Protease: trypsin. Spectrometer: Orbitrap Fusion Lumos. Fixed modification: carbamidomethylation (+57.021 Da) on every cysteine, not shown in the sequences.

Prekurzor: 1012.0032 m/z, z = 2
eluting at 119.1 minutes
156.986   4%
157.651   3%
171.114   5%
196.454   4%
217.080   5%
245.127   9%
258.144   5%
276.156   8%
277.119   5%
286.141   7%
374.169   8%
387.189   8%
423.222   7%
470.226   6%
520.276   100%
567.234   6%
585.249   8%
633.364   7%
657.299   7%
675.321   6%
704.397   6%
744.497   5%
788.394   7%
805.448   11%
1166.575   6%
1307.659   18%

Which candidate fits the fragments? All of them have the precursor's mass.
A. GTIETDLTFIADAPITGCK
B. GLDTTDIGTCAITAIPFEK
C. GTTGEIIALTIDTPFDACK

B: GLDTTDIGTCAITAIPFEK. b and y ions that find a matching peak: 0 for A, 10 for B and 0 for C.

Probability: 99%
Peak assignments:
ion	m/z
b2+	171.114
internal-DT	217.080
internal-PF	245.127
a3+	258.144
y2+	276.156
internal-FE	277.119
b3+	286.141
internal-PFE	374.169
b4+	387.189
y3+	423.222
b5-H2O+	470.226
y4+	520.276
b6-H2O+	585.249
y5+	633.364
y6+	704.397
y7+	805.448
y12+	1307.659